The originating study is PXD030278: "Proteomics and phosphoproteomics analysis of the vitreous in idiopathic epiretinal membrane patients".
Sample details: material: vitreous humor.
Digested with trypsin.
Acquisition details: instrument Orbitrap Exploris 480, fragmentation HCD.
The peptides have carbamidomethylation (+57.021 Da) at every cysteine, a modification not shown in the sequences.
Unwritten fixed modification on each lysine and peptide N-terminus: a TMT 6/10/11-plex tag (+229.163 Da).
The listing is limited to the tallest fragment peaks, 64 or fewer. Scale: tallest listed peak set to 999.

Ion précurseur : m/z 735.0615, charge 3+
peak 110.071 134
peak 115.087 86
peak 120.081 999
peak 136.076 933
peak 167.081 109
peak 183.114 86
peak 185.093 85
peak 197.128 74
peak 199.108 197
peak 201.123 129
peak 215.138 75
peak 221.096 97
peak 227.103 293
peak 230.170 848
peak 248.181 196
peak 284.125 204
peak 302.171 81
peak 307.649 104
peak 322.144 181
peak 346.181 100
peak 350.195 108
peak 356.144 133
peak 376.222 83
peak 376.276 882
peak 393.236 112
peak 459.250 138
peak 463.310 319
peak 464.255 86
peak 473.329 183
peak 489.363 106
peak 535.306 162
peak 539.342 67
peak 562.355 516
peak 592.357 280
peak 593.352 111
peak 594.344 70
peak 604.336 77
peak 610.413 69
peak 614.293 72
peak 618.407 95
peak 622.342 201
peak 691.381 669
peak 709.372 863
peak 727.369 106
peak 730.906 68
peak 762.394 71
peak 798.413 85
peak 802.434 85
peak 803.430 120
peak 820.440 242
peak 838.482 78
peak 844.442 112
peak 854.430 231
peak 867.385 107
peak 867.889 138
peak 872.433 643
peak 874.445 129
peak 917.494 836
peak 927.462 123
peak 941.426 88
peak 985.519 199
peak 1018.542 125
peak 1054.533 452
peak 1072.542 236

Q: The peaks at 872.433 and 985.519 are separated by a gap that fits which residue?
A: Gap of 113.086 observed, consistent with residue mass 113.084 for leucine or isoleucine (L/I).

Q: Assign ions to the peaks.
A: 376.276 [y1], 562.355 [y2], 820.440 [y4], 917.494 [y5], 459.250 [y5^2], 1018.542 [y6], 393.236 [b1], 535.306 [b3], 622.342 [b4], 709.372 [b5], 872.433 [b6], 985.519 [b7], 1072.542 [b8], 802.434 [y4-H2O], 854.430 [b6-H2O], 1054.533 [b8-H2O], 594.344 [a4], 844.442 [a6], 183.114 [internal LS-H2O], 197.128 [internal LT-H2O], 199.108 [internal TP], 201.123 [internal LS], 215.138 [internal LT], 227.103 [internal PE], 302.171 [internal SLT], 356.144 [internal PEQ[+0.9840]], 136.076 [imm(Y)], 230.170 [cleaved tag]

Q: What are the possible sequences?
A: YAASSYLSLTPEQ[+0.9840]WK - 0.98

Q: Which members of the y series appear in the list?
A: y1, y2, y4, y5 and y6.

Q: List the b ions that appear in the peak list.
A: b1, b3, b4, b5, b6, b7 and b8.

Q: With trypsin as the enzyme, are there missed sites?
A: There are none.

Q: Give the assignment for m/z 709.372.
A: That peak, m/z 709.372, is b5: the first 5 residues (YAASS), charge 1+.